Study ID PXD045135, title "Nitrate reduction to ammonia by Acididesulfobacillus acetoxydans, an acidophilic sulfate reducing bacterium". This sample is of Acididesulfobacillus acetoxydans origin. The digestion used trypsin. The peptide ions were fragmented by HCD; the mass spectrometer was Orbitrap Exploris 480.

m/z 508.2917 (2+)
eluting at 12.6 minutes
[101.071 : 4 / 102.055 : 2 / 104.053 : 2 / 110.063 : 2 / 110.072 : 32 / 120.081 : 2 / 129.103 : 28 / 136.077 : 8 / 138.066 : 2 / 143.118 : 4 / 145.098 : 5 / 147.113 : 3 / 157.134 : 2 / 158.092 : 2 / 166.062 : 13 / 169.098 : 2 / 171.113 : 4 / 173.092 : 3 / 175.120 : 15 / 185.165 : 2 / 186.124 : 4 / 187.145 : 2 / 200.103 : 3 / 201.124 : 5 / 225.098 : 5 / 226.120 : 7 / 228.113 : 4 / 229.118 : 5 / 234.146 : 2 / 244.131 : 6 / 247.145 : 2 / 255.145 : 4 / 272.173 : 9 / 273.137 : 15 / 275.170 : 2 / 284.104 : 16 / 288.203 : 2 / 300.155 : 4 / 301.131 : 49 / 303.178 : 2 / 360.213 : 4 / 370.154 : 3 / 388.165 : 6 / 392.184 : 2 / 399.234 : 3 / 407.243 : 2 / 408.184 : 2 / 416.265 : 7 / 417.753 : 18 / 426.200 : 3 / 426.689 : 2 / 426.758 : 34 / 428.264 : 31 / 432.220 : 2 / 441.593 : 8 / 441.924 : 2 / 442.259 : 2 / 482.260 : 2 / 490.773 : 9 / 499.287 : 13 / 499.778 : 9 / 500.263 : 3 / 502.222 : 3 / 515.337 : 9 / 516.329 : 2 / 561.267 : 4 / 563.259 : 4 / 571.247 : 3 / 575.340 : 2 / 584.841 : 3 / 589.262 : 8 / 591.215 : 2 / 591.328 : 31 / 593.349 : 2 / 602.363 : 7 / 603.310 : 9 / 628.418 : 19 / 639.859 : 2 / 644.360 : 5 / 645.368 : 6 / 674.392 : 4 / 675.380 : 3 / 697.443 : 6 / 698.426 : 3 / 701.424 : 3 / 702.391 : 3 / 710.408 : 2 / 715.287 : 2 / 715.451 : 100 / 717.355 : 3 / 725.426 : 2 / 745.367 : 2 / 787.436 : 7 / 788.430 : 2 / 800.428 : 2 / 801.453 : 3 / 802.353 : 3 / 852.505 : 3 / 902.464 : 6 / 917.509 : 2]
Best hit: YHSLVLQR
Est. probability: 99%
Not ruled out: -
Chemical formula: C46H74N14O12; Precursor error: +7.7 ppm; Share of listed intensity explained: 50%; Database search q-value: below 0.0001; Protein: aminodeoxychorismate synthase (DEACI_1827, A0A8S0WNA5); Position in protein: 127-134; Protein's organism: Acididesulfobacillus acetoxydans; Neutral mass: 1014.569 Da
Fragment matches:
- 175.120: y1
- 303.178: y2
- 416.265: y3
- 515.337: y4
- 628.418: y5
- 715.451: y6
- 852.505: y7
- 426.758: y7 2+
- 301.131: b2
- 388.165: b3
- 158.092: y1-NH3
- 399.234: y3-NH3
- 697.443: y6-H2O
- 698.426: y6-NH3
- 417.753: y7-H2O 2+
- 370.154: b3-H2O
- 273.137: a2
- 499.287: precursor-H2O 2+
- 499.778: precursor-NH3 2+
- 201.124: SL internal
- 225.098: HS internal
- 101.071: Q immonium
- 110.072: H immonium
- 136.077: Y immonium